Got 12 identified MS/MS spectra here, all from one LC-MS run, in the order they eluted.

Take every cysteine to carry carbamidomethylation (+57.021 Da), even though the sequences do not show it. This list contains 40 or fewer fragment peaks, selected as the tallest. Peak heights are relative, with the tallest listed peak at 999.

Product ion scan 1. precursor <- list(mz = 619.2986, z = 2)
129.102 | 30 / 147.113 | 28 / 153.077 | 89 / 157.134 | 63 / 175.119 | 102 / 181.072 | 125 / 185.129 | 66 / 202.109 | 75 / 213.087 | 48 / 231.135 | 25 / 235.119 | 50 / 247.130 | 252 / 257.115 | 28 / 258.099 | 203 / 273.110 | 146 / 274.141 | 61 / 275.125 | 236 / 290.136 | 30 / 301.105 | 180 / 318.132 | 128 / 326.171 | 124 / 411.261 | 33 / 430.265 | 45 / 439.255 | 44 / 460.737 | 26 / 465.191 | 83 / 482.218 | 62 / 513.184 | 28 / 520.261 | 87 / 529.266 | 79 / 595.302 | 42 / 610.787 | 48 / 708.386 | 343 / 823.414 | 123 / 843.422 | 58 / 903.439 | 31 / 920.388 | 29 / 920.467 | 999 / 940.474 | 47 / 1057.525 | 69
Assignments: y1 175.119, y3 482.218, y4 595.302, y5 708.386, y6 823.414, y7 920.467, y7²⁺ 460.737, y8 1057.525, y8²⁺ 529.266, b1 181.072, b2 318.132, b7 903.439, y3-NH3 465.191, y8-H2O²⁺ 520.261, a1 153.077, a2 290.136, p-NH3²⁺ 610.787, PD internal 213.087, HP internal 235.119, PDL internal 326.171, PDLI internal 439.255
Assignment: (carb)-HHPDLIFCR [0.99]
Formula: C54H80N18O14S
Monoisotopic mass: 1236.5822 Da
Precursor error: +0.4 ppm
Protein's organism: Homo sapiens

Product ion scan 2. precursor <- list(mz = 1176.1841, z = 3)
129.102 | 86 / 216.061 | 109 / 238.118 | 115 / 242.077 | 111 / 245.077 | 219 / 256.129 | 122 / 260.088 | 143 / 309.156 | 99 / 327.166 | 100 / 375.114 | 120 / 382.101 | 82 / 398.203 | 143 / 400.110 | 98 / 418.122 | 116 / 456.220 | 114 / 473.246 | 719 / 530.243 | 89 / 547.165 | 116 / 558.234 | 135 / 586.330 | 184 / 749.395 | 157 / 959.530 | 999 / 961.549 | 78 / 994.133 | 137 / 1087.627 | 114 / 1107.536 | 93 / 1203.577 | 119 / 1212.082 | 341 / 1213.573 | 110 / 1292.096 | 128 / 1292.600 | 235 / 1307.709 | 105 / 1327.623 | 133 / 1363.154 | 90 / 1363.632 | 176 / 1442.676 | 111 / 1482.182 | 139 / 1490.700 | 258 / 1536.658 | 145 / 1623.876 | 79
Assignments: y4 473.246, y5 586.330, y6 749.395, y8 959.530, y9 1087.627, y11 1307.709, y21²⁺ 1212.082, y22²⁺ 1292.096, y23²⁺ 1327.623, y27²⁺ 1490.700, b2 216.061, b4 418.122, b5 547.165, y4-NH3 456.220, y21-NH3²⁺ 1203.577, y27-NH3²⁺ 1482.182, b4-H2O 400.110, PGT-H2O internal 238.118, GSD-H2O internal 242.077, DE internal 245.077, PGT internal 256.129, GSD internal 260.088, PGTA internal 327.166, PGTAA internal 398.203, PGTAAC internal 558.234, y22²⁺ iso1 1292.600
Assignment: (carb)-DGSDEPGTAACPNGSFHCTNTGYKPLYIPSNR [0.90]
Formula: C148H220N44O53S2
Monoisotopic mass: 3525.5314 Da
Precursor error: -0.3 ppm
Protein's organism: Homo sapiens

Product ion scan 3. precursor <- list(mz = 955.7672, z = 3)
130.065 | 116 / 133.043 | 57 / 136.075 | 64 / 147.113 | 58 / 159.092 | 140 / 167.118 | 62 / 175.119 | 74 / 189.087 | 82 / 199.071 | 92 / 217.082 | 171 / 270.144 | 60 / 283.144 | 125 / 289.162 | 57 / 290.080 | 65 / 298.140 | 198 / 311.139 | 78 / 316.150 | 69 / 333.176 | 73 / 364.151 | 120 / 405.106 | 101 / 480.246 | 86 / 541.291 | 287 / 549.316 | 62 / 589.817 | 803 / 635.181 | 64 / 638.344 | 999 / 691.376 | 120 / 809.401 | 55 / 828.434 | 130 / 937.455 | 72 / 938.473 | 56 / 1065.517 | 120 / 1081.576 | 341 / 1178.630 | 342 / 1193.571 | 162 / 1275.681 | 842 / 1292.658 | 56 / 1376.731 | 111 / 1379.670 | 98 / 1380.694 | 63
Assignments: y1 175.119, y6 691.376, y7 828.434, y10 1081.576, y10²⁺ 541.291, y11 1178.630, y11²⁺ 589.817, y12 1275.681, y12²⁺ 638.344, y13 1376.731, b2 217.082, b3 316.150, b2-H2O 199.071, b3-H2O 298.140, a2 189.087, CE internal 290.080, CED internal 405.106, imm(C(cam)) 133.043, imm(W) 159.092
Assignment: DTVCEDM(ox)TFSTWTPPPGVHSQTLSR [0.90]
Formula: C122H185N33O43S2
Monoisotopic mass: 2864.2745 Da
Precursor error: +1.8 ppm

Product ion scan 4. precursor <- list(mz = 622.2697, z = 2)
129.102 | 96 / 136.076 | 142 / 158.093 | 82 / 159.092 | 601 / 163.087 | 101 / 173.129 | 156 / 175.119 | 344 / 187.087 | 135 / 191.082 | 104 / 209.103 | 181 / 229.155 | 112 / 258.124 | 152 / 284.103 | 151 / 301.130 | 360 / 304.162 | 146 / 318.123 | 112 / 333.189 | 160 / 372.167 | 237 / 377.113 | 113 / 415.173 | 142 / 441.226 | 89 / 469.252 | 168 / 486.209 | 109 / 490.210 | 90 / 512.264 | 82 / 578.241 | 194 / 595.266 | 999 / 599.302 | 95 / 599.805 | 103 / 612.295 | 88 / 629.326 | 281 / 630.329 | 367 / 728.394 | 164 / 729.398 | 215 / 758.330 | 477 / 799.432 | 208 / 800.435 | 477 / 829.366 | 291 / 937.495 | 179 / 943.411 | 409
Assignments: y1 175.119, y4 595.266, y5 758.330, y6 829.366, y7 943.411, b2 301.130, b3 415.173, b4 486.209, y1-NH3 158.093, y2-NH3 318.123, y4-NH3 578.241, WNA internal 372.167, imm(Y) 136.076, imm(W) 159.092
Assignment: (carb)-AWNAYPYCR [0.99]
Formula: C56H74N16O15S
Monoisotopic mass: 1242.5240 Da
Precursor error: +0.7 ppm

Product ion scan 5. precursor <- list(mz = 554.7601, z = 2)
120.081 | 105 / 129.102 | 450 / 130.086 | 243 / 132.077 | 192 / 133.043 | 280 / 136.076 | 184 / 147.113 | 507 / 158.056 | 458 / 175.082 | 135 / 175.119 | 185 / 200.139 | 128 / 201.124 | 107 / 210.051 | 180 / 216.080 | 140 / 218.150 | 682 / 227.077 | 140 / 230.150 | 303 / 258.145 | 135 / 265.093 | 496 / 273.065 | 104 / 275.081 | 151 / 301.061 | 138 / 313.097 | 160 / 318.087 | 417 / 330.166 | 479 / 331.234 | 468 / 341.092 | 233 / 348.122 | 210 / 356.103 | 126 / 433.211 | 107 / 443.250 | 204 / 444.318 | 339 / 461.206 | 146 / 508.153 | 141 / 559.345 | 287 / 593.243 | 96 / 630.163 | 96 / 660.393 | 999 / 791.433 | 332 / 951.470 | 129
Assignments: y1 147.113, y2 218.150, y3 331.234, y4 444.318, y5 559.345, y6 660.393, y7 791.433, y8 951.470, b1 158.056, b2 318.087, y1-H2O 129.102, y1-NH3 130.086, y2-H2O 200.139, y2-NH3 201.124, b2-NH3 301.061, TDL internal 330.166, MTD internal 348.122, TDLL internal 443.250, MTDL internal 461.206, CMTD internal 508.153, imm(C(cam)) 133.043
Assignment: (carb)-NCMTDLLAK [0.99]
Formula: C44H77N13O16S2
Monoisotopic mass: 1107.5053 Da
Precursor error: +0.3 ppm
Protein's organism: Homo sapiens

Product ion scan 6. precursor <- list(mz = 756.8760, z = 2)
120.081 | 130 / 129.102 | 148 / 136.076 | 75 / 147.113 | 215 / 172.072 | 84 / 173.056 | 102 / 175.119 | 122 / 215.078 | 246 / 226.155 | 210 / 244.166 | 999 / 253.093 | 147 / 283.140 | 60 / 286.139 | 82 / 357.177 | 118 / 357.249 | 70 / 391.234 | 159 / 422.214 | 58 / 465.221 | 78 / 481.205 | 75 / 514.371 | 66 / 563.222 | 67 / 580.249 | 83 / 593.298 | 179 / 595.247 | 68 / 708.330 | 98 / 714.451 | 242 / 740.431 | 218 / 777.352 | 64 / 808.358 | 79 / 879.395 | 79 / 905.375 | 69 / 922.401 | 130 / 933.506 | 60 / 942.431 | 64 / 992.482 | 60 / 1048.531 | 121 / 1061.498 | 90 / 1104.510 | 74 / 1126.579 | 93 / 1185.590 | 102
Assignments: y1 147.113, y2 244.166, y3 391.234, y8 933.506, y9 1048.531, y10 1185.590, y10²⁺ 593.298, b2 215.078, b4 465.221, b5 580.249, b7 808.358, b8 922.401, y1-H2O 129.102, y2-H2O 226.155, b5-NH3 563.222, b8-NH3 905.375, b10-H2O 1104.510, HD internal 253.093, HDLD internal 481.205, imm(F) 120.081
Assignment: (carb)-NGIHDLDNISFPK [0.99]
Formula: C66H101N19O22
Monoisotopic mass: 1511.7369 Da
Precursor error: +0.4 ppm
Protein's organism: Homo sapiens

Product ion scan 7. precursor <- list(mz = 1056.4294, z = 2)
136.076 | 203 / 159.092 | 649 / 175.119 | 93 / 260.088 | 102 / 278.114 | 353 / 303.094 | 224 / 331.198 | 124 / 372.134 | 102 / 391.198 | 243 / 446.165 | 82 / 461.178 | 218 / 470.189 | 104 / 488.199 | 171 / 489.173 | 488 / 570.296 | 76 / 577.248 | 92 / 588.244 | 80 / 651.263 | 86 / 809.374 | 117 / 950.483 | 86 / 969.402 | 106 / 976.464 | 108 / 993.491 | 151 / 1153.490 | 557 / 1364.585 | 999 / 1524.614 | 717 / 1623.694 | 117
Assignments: y1 175.119, y7 809.374, y8 969.402, y10 1153.490, y10²⁺ 577.248, y12 1364.585, y13 1524.614, y14 1623.694, b3 303.094, b4 489.173, b5 588.244, a4 461.178, CPN internal 372.134, imm(W) 159.092
Assignment: (carb)-SGDWVCPNPSCGNMNFAR [0.90]
Formula: C86H126N28O29S3
Monoisotopic mass: 2110.8408 Da
Precursor error: +1.6 ppm
Protein's organism: Homo sapiens

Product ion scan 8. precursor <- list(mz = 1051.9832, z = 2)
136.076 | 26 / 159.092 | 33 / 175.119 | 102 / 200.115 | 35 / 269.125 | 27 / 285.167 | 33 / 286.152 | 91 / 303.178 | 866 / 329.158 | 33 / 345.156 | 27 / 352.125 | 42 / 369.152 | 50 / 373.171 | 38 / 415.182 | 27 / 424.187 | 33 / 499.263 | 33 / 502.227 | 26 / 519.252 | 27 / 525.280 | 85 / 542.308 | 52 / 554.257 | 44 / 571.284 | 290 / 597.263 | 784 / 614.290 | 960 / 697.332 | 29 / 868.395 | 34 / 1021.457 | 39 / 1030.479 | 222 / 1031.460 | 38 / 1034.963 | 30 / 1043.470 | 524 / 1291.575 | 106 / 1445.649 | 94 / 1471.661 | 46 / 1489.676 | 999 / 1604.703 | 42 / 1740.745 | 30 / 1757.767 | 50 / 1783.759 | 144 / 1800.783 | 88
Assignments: y1 175.119, y2 303.178, y4 519.252, y6 868.395, y7 1031.460, y9 1291.575, y11 1489.676, y12 1604.703, b1 200.115, b2 329.158, b4 499.263, b5 614.290, b14 1800.783, y2-H2O 285.167, y2-NH3 286.152, y4-NH3 502.227, y11-H2O 1471.661, y14-NH3 1757.767, b3-NH3 369.152, b5-NH3 597.263, b14-NH3 1783.759, p-NH3²⁺ 1043.470, EGID internal 415.182, PYY internal 424.187, imm(Y) 136.076, imm(W) 159.092
Assignment: (carb)-REGIDPTPYYWYTDQR [0.99]
Formula: C95H131N25O30
Monoisotopic mass: 2101.9494 Da
Precursor error: +1.2 ppm
Protein's organism: Homo sapiens

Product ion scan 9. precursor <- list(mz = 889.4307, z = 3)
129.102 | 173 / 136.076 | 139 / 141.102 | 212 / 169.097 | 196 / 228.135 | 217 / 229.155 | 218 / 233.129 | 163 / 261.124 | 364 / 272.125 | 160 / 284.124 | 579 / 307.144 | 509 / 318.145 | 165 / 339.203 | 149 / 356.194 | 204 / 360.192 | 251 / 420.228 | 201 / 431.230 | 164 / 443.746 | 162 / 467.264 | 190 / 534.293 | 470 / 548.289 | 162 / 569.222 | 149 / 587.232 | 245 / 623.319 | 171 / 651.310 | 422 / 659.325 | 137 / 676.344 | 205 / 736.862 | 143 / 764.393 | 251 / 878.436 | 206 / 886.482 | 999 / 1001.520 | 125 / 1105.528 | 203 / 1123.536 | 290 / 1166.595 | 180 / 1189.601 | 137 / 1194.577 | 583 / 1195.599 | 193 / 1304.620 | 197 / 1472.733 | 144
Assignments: y2 307.144, y3 420.228, y4 548.289, y5 676.344, y7 886.482, y7²⁺ 443.746, y8 1001.520, y10 1189.601, y11 1304.620, y13²⁺ 736.862, b2 272.125, b5 651.310, b6 764.393, b7 878.436, b10 1123.536, b11 1194.577, y1-H2O 129.102, y5-NH3 659.325, b10-H2O 1105.528, a5 623.319, AP-CO internal 141.102, AP internal 169.097, LN internal 228.135, PAD internal 284.124, PLQ internal 339.203, PLQQ internal 467.264, PADTSD internal 587.232
Assignment: (carb)-DIIEHLNTSGAPADTSDPLQQICK [0.99]
Formula: C111H180N32O42S
Monoisotopic mass: 2665.2654 Da
Precursor error: +1.8 ppm
Protein's organism: Homo sapiens

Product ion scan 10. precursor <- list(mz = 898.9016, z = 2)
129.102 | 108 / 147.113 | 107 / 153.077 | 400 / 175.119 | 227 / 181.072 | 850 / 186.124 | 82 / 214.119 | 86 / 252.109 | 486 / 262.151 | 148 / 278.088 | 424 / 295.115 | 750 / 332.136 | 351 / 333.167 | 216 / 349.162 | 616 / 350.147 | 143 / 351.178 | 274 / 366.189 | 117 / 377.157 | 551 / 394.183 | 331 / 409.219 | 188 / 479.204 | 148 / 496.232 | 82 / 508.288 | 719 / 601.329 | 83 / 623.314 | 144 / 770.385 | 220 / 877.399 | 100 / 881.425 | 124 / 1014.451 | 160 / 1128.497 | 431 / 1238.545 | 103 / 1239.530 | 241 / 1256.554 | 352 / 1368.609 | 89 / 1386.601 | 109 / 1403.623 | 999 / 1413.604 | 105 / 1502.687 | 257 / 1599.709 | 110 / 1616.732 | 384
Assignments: y1 175.119, y2 262.151, y3 409.219, y4 508.288, y5 623.314, y6 770.385, y8 1014.451, y9 1128.497, y10 1256.554, y11 1403.623, y12 1502.687, y13 1616.732, b1 181.072, b2 295.115, b3 394.183, y10-H2O 1238.545, y10-NH3 1239.530, y11-NH3 1386.601, y13-NH3 1599.709, b2-NH3 278.088, b3-NH3 377.157, a1 153.077, a3 366.189, NV-CO internal 186.124, NV internal 214.119
Assignment: (carb)-HNVFQNDEFDVFSR [0.99]
Formula: C79H109N23O26
Monoisotopic mass: 1795.7914 Da
Precursor error: -1.5 ppm
Protein's organism: Homo sapiens

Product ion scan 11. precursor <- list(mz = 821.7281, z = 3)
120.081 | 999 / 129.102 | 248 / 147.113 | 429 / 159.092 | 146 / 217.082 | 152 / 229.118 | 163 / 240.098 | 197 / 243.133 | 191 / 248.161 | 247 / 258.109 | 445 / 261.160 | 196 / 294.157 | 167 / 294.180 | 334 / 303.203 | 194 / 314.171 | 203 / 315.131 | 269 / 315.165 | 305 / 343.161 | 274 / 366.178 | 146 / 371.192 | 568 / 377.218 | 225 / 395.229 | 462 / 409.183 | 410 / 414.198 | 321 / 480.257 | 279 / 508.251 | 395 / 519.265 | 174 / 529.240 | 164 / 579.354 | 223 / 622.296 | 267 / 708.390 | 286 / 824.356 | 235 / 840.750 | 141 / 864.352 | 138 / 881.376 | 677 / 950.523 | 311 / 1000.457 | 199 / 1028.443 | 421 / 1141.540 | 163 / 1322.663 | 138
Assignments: y1 147.113, y2 248.161, y3 395.229, y5 579.354, y6 708.390, y8 950.523, y11 1322.663, b2 294.157, b3 409.183, b4 508.251, b5 622.296, b7 824.356, b8 881.376, b9 1028.443, b10 1141.540, y3-H2O 377.218, b8-NH3 864.352, a1 129.102, a4 480.257, LD internal 229.118, EQ-H2O internal 240.098, EL internal 243.133, EQ internal 258.109, FL internal 261.160, LEA internal 314.171, QEL internal 371.192, imm(F) 120.081
Assignment: (carb)-LHDVNSDGFLDEQELEALFTK [0.99]
Formula: C108H163N27O39
Monoisotopic mass: 2462.1601 Da
Precursor error: +0.9 ppm
Protein's organism: Homo sapiens

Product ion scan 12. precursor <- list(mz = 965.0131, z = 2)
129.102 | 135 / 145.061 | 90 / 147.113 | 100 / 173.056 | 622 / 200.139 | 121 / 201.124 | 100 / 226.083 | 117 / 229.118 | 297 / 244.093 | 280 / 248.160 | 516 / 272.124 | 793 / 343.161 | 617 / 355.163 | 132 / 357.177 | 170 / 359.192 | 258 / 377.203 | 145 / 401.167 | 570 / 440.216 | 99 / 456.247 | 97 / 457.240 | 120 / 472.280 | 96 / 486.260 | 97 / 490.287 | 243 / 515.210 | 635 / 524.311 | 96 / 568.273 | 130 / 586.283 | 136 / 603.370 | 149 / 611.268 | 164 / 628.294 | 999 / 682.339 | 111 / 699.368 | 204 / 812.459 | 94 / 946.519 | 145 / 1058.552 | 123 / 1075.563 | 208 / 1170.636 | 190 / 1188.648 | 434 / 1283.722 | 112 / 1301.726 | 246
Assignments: y1 147.113, y2 248.160, y3 377.203, y4 490.287, y5 603.370, y8 946.519, y9 1075.563, y10 1188.648, y11 1301.726, b1 173.056, b2 272.124, b3 401.167, b4 515.210, b5 628.294, y1-H2O 129.102, y3-H2O 359.192, y4-H2O 472.280, y10-H2O 1170.636, y11-H2O 1283.722, b5-NH3 611.268, a1 145.061, VE-CO internal 201.124, EN-H2O internal 226.083, VE internal 229.118, EN internal 244.093, VEN internal 343.161, ENL internal 357.177, VENL internal 456.247, NTQL internal 457.240
Assignment: (carb)-EVENLILENTQLLETK [0.99]
Formula: C83H141N21O31
Monoisotopic mass: 1928.0102 Da
Precursor error: +0.7 ppm
Protein's organism: Homo sapiens

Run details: Organism of origin: Homo sapiens. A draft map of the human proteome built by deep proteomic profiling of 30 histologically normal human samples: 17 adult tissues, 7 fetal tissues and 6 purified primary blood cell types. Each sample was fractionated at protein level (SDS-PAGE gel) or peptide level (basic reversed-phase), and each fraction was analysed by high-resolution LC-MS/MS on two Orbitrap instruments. Experimental condition: clinical group: histologically normal; time: adult; material: monocytes; extract: basic reversed-phase peptide fractionation; method: basic reversed-phase fractionation, LTQ Orbitrap Elite; fraction: 10. Digestion of the proteins employed trypsin. Fragmentation was done with HCD.